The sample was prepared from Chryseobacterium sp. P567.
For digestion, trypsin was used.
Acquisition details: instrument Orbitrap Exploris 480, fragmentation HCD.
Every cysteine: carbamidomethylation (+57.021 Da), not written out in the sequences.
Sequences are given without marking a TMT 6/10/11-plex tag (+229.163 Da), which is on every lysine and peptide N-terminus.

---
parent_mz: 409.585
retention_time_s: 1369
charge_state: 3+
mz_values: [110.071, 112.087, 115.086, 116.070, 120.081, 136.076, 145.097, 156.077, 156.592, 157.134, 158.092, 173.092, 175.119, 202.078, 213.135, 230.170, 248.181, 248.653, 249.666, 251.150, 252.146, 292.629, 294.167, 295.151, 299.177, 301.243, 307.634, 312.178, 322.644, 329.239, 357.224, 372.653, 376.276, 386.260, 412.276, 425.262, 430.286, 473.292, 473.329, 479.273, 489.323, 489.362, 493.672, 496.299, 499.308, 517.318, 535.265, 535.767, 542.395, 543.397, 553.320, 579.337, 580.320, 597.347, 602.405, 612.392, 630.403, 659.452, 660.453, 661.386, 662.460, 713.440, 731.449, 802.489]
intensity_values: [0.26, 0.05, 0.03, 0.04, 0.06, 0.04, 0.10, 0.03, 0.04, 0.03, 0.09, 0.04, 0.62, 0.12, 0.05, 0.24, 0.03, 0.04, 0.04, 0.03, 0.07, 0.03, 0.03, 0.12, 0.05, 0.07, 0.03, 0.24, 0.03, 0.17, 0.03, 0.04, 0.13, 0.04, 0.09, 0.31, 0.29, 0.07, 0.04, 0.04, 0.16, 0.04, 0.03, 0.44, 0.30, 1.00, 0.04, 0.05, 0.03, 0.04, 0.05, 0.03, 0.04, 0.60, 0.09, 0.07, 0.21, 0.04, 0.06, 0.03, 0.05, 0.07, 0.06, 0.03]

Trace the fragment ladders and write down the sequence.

From precursor m/z 409.585 and charge 3+, the neutral mass comes to 1225.733 Da.

Reading from the C-terminal end, the y series starts at water plus a proton (19.018):
y1 175.119: +156.101 = R
y2 312.178: +137.059 = H
y3 425.262: +113.084 = L/I
y4 496.299: +71.037 = A
y5 597.347: +101.048 = T
Going from the last y ion to the whole peptide (MH+): 629.39 = a stretch of undetermined residues

With a proton (1.007) as the starting point, the b ladder from the N-terminus reads:
b1 329.239: +328.232 = V with the terminal +229.16
b2 430.286: +101.047 = T
b3 517.318: +87.032 = S
b4 630.403: +113.085 = L/I
b5 731.449: +101.046 = T
b6 802.489: +71.040 = A
Final b -> MH+ less water: 406.24 = a stretch of undetermined residues

Sequence matched: VTSITALHR (theoretical mass 1225.735 Da). The ladders do not distinguish L from I.

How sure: confident, 99%
Fragment assignments: imm. H at 110.071, imm. R-NH3 at 112.087, internal TA-CO at 145.097, y2++ at 156.592, y1-NH3 at 158.092, internal TA at 173.092, y1 at 175.119, y3++ at 213.135, intact tag at 230.170, y4++ at 248.653, internal LH at 251.150, y2-H2O at 294.167, y2-NH3 at 295.151, y5++ at 299.177, a1 at 301.243, y2 at 312.178, b1 at 329.239, b2-H2O at 412.276, y3 at 425.262, b2 at 430.286, y4-NH3 at 479.273, a3 at 489.323, y4 at 496.299, b3-H2O at 499.308, b3 at 517.318, y5-H2O at 579.337, y5-NH3 at 580.320, y5 at 597.347, a4 at 602.405, b4-H2O at 612.392, b4 at 630.403, b5-H2O at 713.440, b5 at 731.449, b6 at 802.489